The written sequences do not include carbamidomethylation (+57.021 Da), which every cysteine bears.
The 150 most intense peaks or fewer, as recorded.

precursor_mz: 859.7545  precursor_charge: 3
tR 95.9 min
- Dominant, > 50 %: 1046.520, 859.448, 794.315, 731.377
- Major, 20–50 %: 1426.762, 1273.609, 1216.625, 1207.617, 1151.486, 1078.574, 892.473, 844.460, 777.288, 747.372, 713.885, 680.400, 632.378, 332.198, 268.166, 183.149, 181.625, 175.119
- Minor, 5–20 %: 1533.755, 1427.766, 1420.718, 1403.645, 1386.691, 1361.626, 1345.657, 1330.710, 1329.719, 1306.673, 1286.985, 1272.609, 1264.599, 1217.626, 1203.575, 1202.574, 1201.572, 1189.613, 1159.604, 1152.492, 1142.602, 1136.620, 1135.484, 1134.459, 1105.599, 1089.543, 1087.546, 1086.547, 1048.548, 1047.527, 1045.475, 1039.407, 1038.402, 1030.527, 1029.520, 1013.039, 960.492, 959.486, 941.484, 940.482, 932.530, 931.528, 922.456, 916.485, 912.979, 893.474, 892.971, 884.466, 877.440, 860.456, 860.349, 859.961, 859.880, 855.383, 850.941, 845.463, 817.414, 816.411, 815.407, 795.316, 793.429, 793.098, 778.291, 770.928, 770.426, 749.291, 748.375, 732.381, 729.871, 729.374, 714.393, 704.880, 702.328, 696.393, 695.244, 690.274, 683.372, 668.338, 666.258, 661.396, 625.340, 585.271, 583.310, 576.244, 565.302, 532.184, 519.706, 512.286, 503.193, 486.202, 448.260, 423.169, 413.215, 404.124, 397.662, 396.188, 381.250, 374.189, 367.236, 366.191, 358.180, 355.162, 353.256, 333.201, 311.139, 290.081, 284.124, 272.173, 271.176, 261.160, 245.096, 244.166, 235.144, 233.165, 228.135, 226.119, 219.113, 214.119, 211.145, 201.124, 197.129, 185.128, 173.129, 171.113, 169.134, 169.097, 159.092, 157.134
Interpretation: VYCENQPM[+15.9949]LPIGLSDIPGEAMVK
Assignment confidence: 99%
Modified residues: oxidation on M8; Chemical formula: C112H181N27O36S3; Calculated monoisotopic mass: 2576.2325 Da; Intensity explained: 43%; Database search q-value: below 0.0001
Annotation: y7 (731.38), b6 (794.32), y10 (1046.52), y12 (1216.63), b9 (1151.49), y14 (1426.76), int. PIG (268.17), y14++ (713.89), y17++ (892.47), b6-NH3 (777.29), y8 (844.46), y12 isotope (1217.63), y7 isotope (732.38), y10 isotope (1047.53), int. PM[+15.9949]L (358.18), y14 isotope (1427.77), y9 (959.49), int. PIGLSD (583.31), b8 (1038.40), y15++ (770.43), b9 isotope (1152.49), y11 (1159.60), int. CENQ (532.18), y9 isotope (960.49), y17++ isotope (892.97), int. PGE (284.12), int. PGEA (355.16), b6 isotope (795.32), int. PGEAMV (585.27), y4 (448.26), y14++ isotope (714.39), y7++ (366.19), y13 (1329.72), a2 (235.14), b9-NH3 (1134.46), int. PGEAM (486.20), int. LPIG (381.25), int. CEN (404.12), y14-H2O++ (704.88), b6-NH3 isotope (778.29), int. PM[+15.9949]LPIG (625.34), b11 (1361.63), y17++ 2nd isotope (893.47), b8 isotope (1039.41), b5 (666.26), b3 (423.17), y15++ isotope (770.93), y8 isotope (845.46)

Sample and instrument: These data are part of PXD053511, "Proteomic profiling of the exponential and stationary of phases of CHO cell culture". The analysed material came from Cricetulus griseus. Conditions of this sample: strain: CHO-K1GS (non-antibody producing); material: cell pellet; medium: CD FortiCHO with 4 mM L-glutamine; treatment: cycloheximide before harvest; dose: 100 µg/ml for 5 min; time: 96 h (exponential phase). Proteins were digested with trypsin. Instrument: Orbitrap Eclipse (fragmentation by HCD).